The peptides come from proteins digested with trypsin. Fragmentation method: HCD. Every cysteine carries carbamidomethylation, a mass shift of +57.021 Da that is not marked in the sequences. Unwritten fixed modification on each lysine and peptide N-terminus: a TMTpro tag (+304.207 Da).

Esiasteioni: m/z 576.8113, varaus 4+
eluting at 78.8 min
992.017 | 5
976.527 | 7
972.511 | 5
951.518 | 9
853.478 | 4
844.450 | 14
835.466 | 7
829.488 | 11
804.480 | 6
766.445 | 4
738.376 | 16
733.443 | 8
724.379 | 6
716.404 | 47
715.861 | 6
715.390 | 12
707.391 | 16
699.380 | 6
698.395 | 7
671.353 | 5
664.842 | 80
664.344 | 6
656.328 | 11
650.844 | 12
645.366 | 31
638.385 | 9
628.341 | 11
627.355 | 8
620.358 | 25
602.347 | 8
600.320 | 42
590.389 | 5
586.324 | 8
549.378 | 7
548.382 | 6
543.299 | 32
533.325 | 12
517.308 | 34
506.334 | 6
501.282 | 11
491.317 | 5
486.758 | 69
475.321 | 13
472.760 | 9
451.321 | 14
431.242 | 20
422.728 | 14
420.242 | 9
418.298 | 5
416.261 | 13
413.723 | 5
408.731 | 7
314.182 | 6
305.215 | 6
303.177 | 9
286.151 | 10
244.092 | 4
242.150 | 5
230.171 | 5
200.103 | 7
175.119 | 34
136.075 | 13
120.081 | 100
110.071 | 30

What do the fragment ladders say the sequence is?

Converting the precursor at m/z 576.8113 (4+) to neutral mass gives 2303.216 Da.

y ions, from the C-terminus, starting at water plus a proton (19.018):
y1 175.119: +156.101 = R
y2 303.177: +128.058 = Q
y3 416.261: +113.084 = L/I
y4 517.308: +101.047 = T
y5 645.366: +128.058 = Q
y6 716.404: +71.038 = A
y7 829.488: +113.084 = L/I
Interval from the last y ion to the full peptide (MH+): 1474.74 = an unread stretch

b ions in order from the N-terminus, measured from a proton (1.007):
b1 420.242: +419.235 = D with the terminal +304.21
b2 533.325: +113.083 = L/I
b3 620.358: +87.033 = S
b4 707.391: +87.033 = S
b5 844.450: +137.059 = H
b6 972.511: +128.061 = Q

Joining the ladders at b 972.511 and y 829.488: 503.23 = an unread stretch

These singly charged ions give only part of the sequence: DLSSHQ<gap 503.23>LAQTLQR. I and L are not distinguished.

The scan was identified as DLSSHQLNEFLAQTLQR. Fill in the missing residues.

LNEF accounts for the 503.23 gap (calc. 503.238).
Total: 2303.219 Da calculated, 2303.216 Da from the precursor.

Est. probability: 0.99
Annotated peaks: 120.081 [immonium F], 664.842 [b9^2], 486.758 [b6^2], 716.404 [y6], 600.320 [b8^2], 175.119 [y1], 517.308 [y4], 543.299 [b7^2], 645.366 [y5], 110.071 [immonium H], 620.358 [b3], 707.391 [b4], 738.376 [b10^2], 844.450 [b5], 422.728 [b5^2], 416.261 [y3], 533.325 [b2], 829.488 [y7], 628.341 [y5-17], 656.328 [b9-17^2], 286.151 [y2-17], 420.242 [b1], 303.177 [y2], 602.347 [b3-18], 627.355 [y5-18], 200.103 [int. AQ], 698.395 [y6-18], 699.380 [y6-17], 305.215 [cleaved tag], 314.182 [y5-18^2], 242.150 [int. QL], 972.511 [b6], 413.723 [b5-18^2], 244.092 [int. NE]